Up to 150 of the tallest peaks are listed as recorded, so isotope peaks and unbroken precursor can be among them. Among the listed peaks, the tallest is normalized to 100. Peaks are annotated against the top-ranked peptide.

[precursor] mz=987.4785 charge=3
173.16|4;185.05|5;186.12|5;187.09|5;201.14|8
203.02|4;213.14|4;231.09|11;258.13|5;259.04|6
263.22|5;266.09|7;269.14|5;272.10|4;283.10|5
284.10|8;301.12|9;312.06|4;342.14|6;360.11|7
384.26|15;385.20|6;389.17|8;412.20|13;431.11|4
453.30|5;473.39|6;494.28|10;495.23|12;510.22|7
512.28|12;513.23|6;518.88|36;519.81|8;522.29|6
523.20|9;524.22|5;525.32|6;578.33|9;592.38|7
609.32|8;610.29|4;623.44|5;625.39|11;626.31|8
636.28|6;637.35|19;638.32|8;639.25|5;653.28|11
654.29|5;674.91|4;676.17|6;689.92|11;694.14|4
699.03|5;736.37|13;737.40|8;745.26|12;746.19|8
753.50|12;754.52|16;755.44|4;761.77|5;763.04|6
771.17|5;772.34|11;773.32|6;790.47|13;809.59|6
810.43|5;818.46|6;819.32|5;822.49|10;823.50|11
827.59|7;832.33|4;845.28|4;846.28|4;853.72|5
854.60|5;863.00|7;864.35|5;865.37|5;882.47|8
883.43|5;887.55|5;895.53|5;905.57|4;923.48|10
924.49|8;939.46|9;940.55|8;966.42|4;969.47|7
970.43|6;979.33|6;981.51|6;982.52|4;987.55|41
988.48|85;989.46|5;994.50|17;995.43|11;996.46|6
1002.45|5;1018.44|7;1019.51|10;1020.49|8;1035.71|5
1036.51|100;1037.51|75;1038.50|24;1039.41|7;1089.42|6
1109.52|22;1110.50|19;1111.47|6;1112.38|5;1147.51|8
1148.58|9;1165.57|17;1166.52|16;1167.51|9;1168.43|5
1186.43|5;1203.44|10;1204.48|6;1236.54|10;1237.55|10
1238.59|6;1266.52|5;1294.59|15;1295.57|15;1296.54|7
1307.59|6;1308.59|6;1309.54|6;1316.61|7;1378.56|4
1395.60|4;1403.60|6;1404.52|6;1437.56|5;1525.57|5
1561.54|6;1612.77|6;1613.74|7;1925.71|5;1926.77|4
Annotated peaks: y2 at 283.10, y3 at 384.26, y4 at 512.28, y5 at 625.39, y6 at 753.50, y7 at 882.47, y8 at 939.46, y9 at 1036.51, y9++ at 518.88, y10 at 1165.57, y11 at 1236.54, y12 at 1307.59, b4 at 522.29, b5 at 637.35, b7 at 822.49, b7++ at 412.20, b8 at 923.48, b9 at 994.50, b10 at 1109.52, b12 at 1294.59, b13 at 1395.60, b14++ at 763.04, b16++ at 863.00, b26++ at 1403.60, y2-NH3 at 266.09, y4-NH3 at 495.23, y6-NH3 at 736.37, y10-H2O at 1147.51, y4-H2O or a4 at 494.28, y19++ or y9-NH3 at 1019.51, b11-H2O or y10-NH3 at 1148.58, y3 isotope at 385.20, y4 isotope at 513.23, b5 isotope at 638.32, y7 isotope at 883.43, b9 isotope at 995.43, y9 isotope at 1037.51, b10 isotope at 1110.50, b12 isotope at 1295.57, y12 isotope at 1308.59
Likeliest peptide: IR[Label:13C(6)15N(4)]LEDGQTADGQTEEAAEPGEQLQTQK[Label:13C(6)15N(2)]
Estimated confidence: very high, 99%
Modified residues: a heavy SILAC label on R2 and a heavy SILAC label on K27
Molecular formula: C108[13C]12H196N30[15N]6O50
Error: +0.4 ppm
Explained intensity: 42%
Protein match: tRNA-dihydrouridine(47) synthase [NAD(P)(+)]-like (DUS3L, Q96G46)
Residues: 75-101
Measured neutral mass: 2959.414 Da

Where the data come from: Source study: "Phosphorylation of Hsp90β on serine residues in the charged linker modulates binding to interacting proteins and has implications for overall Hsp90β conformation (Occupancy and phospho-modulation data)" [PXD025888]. The sample was sourced from Homo sapiens. Analysis was carried out on Orbitrap Fusion. Fragment m/z values are accurate only to about 0.5.